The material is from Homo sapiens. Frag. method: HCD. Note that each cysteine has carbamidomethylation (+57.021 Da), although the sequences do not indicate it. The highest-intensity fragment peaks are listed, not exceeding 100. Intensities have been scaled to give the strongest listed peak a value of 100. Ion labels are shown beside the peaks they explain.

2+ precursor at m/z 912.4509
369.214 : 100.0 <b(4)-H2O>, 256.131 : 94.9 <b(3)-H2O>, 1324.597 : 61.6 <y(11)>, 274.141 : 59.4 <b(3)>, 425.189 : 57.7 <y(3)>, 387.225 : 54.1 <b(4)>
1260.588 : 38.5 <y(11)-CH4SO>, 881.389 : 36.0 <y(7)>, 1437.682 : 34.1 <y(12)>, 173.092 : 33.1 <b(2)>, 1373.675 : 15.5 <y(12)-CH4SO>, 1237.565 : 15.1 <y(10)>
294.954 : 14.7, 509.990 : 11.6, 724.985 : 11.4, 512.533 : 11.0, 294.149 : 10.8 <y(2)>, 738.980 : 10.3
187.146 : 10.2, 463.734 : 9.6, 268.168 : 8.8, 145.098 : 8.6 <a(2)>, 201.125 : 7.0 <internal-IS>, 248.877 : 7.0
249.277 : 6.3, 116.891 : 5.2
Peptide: TATIISENLNNEVMM[+15.9949]K [good]; alternatively TATIISENLNNEVM[+15.9949]MK [speculative]
The fragments leave the site open.
Monoisotopic mass: 1822.8805 Da
Matched intensity: 86%